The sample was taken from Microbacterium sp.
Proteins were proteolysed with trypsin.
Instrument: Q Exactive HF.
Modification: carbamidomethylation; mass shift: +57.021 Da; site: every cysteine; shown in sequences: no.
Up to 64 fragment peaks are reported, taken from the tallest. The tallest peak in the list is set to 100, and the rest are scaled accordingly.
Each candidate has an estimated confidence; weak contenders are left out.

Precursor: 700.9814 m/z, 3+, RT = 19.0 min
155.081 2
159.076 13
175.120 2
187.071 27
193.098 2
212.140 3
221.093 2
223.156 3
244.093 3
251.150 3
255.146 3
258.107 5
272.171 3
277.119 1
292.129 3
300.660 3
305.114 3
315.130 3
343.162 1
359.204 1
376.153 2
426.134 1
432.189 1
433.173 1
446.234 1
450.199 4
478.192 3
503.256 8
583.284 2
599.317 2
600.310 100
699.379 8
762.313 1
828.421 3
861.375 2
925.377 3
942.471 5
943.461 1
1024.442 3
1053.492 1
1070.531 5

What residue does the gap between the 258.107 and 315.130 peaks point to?
It works out to 57.023, which fits glycine (G) (residue mass 57.021).

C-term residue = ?
R, arginine.

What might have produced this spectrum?
GEAGYYDM[+15.9949]KQNEVPGSSPR 0.99

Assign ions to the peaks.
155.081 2 int PG
159.076 13 a2
175.120 2 y1
187.071 27 b2
193.098 2 int GY-28
212.140 3 ?
221.093 2 int GY
223.156 3 ?
244.093 3 int NE
251.150 3 ?
255.146 3 y2-17
258.107 5 b3
272.171 3 y2
277.119 1 ?
292.129 3 int AGY
300.660 3 y6^2+
305.114 3 ?
315.130 3 b4
343.162 1 int NEV
359.204 1 y3
376.153 2 ?
426.134 1 int YDM[+15.9949]
432.189 1 ?
433.173 1 ?
446.234 1 y4
450.199 4 a5
478.192 3 b5
503.256 8 y5
583.284 2 y6-17
599.317 2 ?
600.310 100 y6
699.379 8 y7
762.313 1 ?
828.421 3 y8
861.375 2 ?
925.377 3 ?
942.471 5 y9
943.461 1 ?
1024.442 3 ?
1053.492 1 y10-17
1070.531 5 y10

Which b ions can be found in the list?
b2, b3, b4 and b5.

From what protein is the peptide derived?
Glucose-1-phosphate adenylyltransferase (glgC, A0ACD4BAA2, Microbacterium maritypicum), residues 238 to 256.

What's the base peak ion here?
Identity of m/z 600.310: y6 - the last 6 residues (PGSSPR), charge 1+.